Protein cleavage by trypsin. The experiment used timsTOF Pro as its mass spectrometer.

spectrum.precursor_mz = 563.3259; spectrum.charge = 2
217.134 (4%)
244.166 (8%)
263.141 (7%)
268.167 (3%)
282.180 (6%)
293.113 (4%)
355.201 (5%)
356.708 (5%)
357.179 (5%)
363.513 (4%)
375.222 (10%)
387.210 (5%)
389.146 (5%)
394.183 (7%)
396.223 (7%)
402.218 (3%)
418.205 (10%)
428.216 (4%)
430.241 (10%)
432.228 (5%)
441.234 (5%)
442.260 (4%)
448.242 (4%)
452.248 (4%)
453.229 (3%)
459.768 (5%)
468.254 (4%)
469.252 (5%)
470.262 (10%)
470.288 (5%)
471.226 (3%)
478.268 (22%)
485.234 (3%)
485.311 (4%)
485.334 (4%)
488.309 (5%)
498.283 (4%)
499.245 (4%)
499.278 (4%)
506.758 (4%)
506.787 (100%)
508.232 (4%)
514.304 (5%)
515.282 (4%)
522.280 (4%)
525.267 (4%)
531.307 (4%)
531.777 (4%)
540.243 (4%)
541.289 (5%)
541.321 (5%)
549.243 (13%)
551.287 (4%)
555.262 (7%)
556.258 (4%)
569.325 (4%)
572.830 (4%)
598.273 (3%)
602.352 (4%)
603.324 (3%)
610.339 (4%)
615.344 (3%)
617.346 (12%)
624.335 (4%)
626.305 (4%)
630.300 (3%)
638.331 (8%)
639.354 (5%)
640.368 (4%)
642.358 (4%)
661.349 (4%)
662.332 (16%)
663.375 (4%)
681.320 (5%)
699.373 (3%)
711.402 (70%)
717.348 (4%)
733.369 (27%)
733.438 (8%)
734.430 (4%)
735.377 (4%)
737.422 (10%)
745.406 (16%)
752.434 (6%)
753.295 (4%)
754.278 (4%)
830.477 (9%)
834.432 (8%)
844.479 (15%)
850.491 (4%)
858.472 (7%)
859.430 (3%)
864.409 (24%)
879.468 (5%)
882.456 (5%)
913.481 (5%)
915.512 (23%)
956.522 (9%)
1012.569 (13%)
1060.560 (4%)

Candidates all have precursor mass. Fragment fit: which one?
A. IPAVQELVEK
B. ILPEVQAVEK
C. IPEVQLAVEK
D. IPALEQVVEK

The answer is A. b and y ions that find a matching peak: 10 for A, 4 for B, 5 for C and 8 for D.

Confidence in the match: confident
Peak annotations:
ion	m/z
b3	282.180
y3	375.222
internal PAVQ	396.223
internal AVQE	428.216
internal VQEL	470.262
y4	488.309
y9-NH3^2	498.283
y9^2	506.787
internal PAVQE	525.267
y5	617.346
y6	745.406
y7	844.479
b8	850.491
y8	915.512
y9	1012.569